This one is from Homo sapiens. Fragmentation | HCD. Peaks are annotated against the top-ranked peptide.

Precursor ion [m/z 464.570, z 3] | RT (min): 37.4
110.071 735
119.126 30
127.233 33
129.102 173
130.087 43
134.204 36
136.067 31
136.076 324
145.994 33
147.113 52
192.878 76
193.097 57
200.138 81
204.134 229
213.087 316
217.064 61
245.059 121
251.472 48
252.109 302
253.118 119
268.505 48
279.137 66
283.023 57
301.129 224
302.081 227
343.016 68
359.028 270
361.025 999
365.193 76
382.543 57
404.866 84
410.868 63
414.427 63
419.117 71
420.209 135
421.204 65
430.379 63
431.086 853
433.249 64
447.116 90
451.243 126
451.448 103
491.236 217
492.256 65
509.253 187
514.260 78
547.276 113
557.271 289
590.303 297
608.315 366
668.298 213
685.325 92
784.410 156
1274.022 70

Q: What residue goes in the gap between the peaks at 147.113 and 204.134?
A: Between the peaks lies a gap of 57.021, matching glycine (G), for which the residue mass is 57.021.

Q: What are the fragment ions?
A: 147.113 (y1) | 204.134 (y2) | 420.209 (y4) | 557.271 (y5) | 279.137 (y5 2+) | 685.325 (y6) | 514.260 (y10 2+) | 252.109 (b2) | 365.193 (b3) | 509.253 (b5) | 608.315 (b6) | 129.102 (y1-H2O) | 130.087 (y1-NH3) | 668.298 (y6-NH3) | 491.236 (b5-H2O) | 590.303 (b6-H2O) | 110.071 (imm H)

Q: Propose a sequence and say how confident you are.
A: HNIGSVVQHSEGK
Reliability: confident

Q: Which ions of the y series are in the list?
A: y1, y2, y4, y5, y6 and y10.

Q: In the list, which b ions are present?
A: b2, b3, b5 and b6.

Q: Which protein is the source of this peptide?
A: 26S proteasome non-ATPase regulatory subunit 9 (PSMD9, O00233), residues 174 to 186.

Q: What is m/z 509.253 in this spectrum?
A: Ion b5 is the peak at m/z 509.253: the first 5 residues (HNIGS), charge 1+.